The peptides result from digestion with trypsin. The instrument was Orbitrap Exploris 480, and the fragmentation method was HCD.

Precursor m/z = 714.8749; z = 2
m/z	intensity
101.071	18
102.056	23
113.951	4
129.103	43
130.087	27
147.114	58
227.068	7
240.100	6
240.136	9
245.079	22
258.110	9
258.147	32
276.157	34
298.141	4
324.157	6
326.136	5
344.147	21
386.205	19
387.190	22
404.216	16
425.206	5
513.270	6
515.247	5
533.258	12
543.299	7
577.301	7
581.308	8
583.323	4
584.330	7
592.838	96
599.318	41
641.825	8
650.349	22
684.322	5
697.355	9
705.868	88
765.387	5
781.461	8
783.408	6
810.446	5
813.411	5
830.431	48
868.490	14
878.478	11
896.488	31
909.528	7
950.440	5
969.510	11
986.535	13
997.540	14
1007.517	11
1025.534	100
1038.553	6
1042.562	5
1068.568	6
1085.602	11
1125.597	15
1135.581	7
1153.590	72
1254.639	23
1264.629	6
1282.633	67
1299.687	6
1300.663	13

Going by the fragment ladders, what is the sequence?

The precursor is at m/z 714.8749, its charge is 2+, and its neutral mass is 1427.735 Da.

y series, reading in from the C-terminus, initial value water plus a proton (19.018):
y1 147.114: +128.096 = K
y2 276.157: +129.043 = E
y3 404.216: +128.059 = Q
y4 533.258: +129.042 = E
y? 830.431: +297.173 = a gap that this step does not resolve
y? 986.535: +156.104 = R
y? 1085.602: +99.067 = V
y? 1299.687: +214.085 = a mass that would fit D + V
Gap from the last y ion to MH+: 129.06 = E

b series, read from the N-terminus, starting from a proton (1.007):
b2 245.079: +244.072 = a mass that would fit D + E, or M(+15.99) + P
b3 344.147: +99.068 = V
b5 599.318: +255.171 = a mass that would fit R + V
b7 783.408: +184.090 = a mass that would fit P + S
b8 896.488: +113.080 = L/I
b9 1025.534: +129.046 = E
b10 1153.590: +128.056 = Q
b11 1282.633: +129.043 = E
Final b -> MH+ less water: 128.10 = K

The complement of y 1299.687 lies 115.02 from b 245.079: D

Together the steps give EDVVR[184.090]LEQEK, with each open stretch written as its mass. Read L as L or I.

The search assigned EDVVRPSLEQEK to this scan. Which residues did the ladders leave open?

- PS: calculated 184.085, observed 184.090
The peptide's calculated mass is 1427.726 Da.

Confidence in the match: high
Annotation:
imm(Q): 101.071
a1: 102.056
y1-H2O: 129.103
y1-NH3: 130.087
y1: 147.114
b2-H2O: 227.068
int EQ-H2O: 240.100
b2: 245.079
int EQ: 258.110
y2-H2O: 258.147
y2: 276.157
b3-H2O: 326.136
b3: 344.147
y3-H2O: 386.205
y3-NH3: 387.190
y3: 404.216
b4-H2O: 425.206
b9^2+: 513.270
y4-H2O: 515.247
y4: 533.258
y9^2+: 543.299
b10^2+: 577.301
b5-H2O: 581.308
y10-NH3^2+: 584.330
y10^2+: 592.838
b5: 599.318
b11^2+: 641.825
y11^2+: 650.349
int PSLEQE: 684.322
precursor-H2O^2+: 705.868
b7-H2O: 765.387
b7: 783.408
y7-NH3: 813.411
y7: 830.431
a8: 868.490
b8-H2O: 878.478
b8: 896.488
y8-NH3: 969.510
y8: 986.535
a9: 997.540
b9-H2O: 1007.517
b9: 1025.534
y9-NH3: 1068.568
y9: 1085.602
a10: 1125.597
b10-H2O: 1135.581
b10: 1153.590
a11: 1254.639
b11-H2O: 1264.629
b11: 1282.633
y11: 1299.687